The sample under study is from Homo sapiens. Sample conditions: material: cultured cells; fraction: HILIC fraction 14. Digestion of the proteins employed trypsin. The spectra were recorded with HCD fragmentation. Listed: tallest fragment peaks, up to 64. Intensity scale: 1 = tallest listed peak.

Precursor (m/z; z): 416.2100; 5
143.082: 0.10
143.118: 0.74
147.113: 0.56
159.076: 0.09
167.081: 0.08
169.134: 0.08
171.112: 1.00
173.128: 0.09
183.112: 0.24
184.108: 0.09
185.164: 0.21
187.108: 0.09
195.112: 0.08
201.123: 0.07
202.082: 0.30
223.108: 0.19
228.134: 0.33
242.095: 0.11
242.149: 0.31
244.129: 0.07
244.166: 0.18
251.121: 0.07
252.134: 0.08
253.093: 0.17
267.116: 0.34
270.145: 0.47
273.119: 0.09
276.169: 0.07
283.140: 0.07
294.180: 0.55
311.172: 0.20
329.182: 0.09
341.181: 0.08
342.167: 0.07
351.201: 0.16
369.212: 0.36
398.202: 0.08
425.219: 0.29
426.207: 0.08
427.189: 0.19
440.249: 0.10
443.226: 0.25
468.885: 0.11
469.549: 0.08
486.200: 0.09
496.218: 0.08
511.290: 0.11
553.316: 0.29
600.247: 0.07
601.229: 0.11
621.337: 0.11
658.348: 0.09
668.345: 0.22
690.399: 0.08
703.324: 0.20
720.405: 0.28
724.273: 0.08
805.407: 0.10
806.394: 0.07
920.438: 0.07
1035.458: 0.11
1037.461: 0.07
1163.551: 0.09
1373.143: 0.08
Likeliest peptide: VAASNIVQMKDDHDKMFK
Reliability: 99%
Elemental formula: C89H145N25O28S2; Calculated mass: 2076.0132 Da; Cleavages seen: 13 of 17; Organism: Homo sapiens; Neutral mass: 2076.014 Da; Residues whose order the peaks leave open: V1-A2, I6-M9
Fragment ions: 143.082 int(AA), 143.118 a2, 147.113 y1, 159.076 int(AS), 171.112 b2, 202.082 int(SN), 228.134 int(NI), 242.149 b3, 244.129 int(KD), 253.093 int(DH), 273.119 int(ASN), 276.169 y2-H2O, 294.180 y2, 311.172 b4-H2O, 329.182 b4, 425.219 y3, 443.226 b5, 496.218 int(KDDH), 553.316 y4, 668.345 y5, 703.324 y11-NH3²⁺, 805.407 y6, 920.438 y7, 1035.458 y8, 1163.551 y9